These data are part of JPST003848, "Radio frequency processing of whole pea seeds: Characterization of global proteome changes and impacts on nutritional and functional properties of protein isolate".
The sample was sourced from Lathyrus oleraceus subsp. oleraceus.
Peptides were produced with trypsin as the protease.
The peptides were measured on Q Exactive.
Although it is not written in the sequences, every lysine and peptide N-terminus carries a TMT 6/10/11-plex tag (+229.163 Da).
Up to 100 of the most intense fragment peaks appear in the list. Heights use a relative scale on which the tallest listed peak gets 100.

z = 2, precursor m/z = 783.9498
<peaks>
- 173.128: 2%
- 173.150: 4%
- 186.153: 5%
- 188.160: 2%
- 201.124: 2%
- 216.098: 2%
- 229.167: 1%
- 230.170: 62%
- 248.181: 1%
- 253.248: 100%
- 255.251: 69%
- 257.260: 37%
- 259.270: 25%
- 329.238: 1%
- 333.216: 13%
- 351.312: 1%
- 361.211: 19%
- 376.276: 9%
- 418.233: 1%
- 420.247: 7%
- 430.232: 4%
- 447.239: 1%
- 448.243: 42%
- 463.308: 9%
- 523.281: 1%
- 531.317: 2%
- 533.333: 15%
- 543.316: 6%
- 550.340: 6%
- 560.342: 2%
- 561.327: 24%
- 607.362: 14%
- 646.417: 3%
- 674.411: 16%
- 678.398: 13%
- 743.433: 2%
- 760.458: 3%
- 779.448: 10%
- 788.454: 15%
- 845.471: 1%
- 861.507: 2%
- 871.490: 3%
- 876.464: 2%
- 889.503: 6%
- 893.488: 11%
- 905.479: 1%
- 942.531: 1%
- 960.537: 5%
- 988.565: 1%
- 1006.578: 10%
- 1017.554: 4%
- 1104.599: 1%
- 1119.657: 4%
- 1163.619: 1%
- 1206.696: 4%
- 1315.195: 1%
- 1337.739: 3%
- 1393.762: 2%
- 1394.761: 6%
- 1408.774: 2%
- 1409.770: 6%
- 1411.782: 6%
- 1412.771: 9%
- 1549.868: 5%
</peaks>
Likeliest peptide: MSILNTAGSSK, secure, 99%
Backbone bonds with an ion: 10 of 10
Protein match: Alpha-1,4 glucan phosphorylase (KIW84_011729, A0A9D5BFS4)
Position in protein: 962-972
Species: Pisum sativum
Observed mass: 1565.885 Da
Peaks accounted for:
- 173.128: internal SI-CO
- 201.124: internal SI
- 216.098: internal NT
- 230.170: tag ion
- 333.216: a1
- 361.211: b1
- 376.276: y1
- 420.247: a2
- 430.232: b2-H2O
- 448.243: b2
- 463.308: y2
- 533.333: a3
- 543.316: b3-H2O
- 550.340: y3
- 561.327: b3
- 607.362: y4
- 646.417: a4
- 674.411: b4
- 678.398: y5
- 760.458: a5
- 779.448: y6
- 788.454: b5
- 861.507: a6
- 871.490: b6-H2O
- 876.464: y7-NH3
- 889.503: b6
- 893.488: y7
- 942.531: b7-H2O
- 960.537: b7
- 988.565: y8-H2O
- 1006.578: y8
- 1017.554: b8
- 1104.599: b9
- 1119.657: y9
- 1206.696: y10